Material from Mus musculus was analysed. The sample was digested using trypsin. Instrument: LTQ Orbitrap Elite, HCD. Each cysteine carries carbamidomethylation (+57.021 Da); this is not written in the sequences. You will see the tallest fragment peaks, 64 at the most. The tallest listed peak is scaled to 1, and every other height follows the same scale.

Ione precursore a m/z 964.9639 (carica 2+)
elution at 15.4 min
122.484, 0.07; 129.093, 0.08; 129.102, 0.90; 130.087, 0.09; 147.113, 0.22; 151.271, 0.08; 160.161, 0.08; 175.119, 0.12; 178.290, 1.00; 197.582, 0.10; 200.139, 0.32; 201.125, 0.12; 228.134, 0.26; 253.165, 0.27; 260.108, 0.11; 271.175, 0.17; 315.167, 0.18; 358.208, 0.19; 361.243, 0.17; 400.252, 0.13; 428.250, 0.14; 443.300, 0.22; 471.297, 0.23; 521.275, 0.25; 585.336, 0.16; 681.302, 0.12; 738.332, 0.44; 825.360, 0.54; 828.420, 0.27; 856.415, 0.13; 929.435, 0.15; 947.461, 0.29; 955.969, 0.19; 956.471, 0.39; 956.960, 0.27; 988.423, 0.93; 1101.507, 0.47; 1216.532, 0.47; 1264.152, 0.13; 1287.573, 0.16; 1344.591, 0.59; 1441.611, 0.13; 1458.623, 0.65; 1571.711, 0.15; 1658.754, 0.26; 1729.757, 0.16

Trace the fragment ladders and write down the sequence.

Precursor record: m/z 964.9639 | charge 2+ | neutral mass 1927.913 Da.

From a start of water plus a proton (19.018), the y ions read from the C-terminal end:
y1 147.113: +128.095 = K
y3 361.243: +214.130 = a gap that may be L/I + T (this step gives no order)
y4 521.275: +160.032 = C(+57.02)
y5 681.302: +160.027 = C(+57.02)
y6 738.332: +57.030 = G
y7 825.360: +87.028 = S
y8 988.423: +163.063 = Y
y9 1101.507: +113.084 = L/I
y10 1216.532: +115.025 = D
y11 1287.573: +71.041 = A
y12 1344.591: +57.018 = G
y13 1458.623: +114.032 = N
y14 1571.711: +113.088 = L/I
y15 1658.754: +87.043 = S
Beyond the last y ion, up to the whole peptide (MH+): 270.17 = residues not identified by this step

b ladder, read from the N-terminal end, beginning with a proton (1.007):
b2 200.139: +199.132 = a gap that may be A + K (this step gives no order)
b3 271.175: +71.036 = A
b4 358.208: +87.033 = S
b5 471.297: +113.089 = L/I
b6 585.336: +114.039 = N
b(n) 828.420: +243.084 = a gap that may be D + Q, or E + N, or G + W (this step gives no order)

Putting the steps together: [199.132]ASLNGADLYSGCC[214.130]K. This is not a full sequence. I and L are not distinguished.

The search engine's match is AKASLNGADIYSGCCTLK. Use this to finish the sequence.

199.132 Da is AK, whose residues add up to 199.132.
214.130 Da is TL, whose residues add up to 214.132.
Peptide mass: 1927.913 Da (calculated).

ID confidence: 0.99
Fragment annotation: y1-H2O (129.10); y1-NH3 (130.09); y1 (147.11); b2 (200.14); SL internal (201.13); LN internal (228.13); b3-H2O (253.17); b3 (271.18); SLN internal (315.17); b4 (358.21); y3 (361.24); KASL internal (400.25); a5 (443.30); b5 (471.30); y4 (521.28); b6 (585.34); y5 (681.30); y6 (738.33); y7 (825.36); b9 (828.42); y17²⁺ (929.44); parent-H2O²⁺ (955.97); parent-H2O²⁺ M+1 (956.47); y8 (988.42); y9 (1101.51); y10 (1216.53); y11 (1287.57); y12 (1344.59); y13-NH3 (1441.61); y13 (1458.62); y14 (1571.71); y15 (1658.75)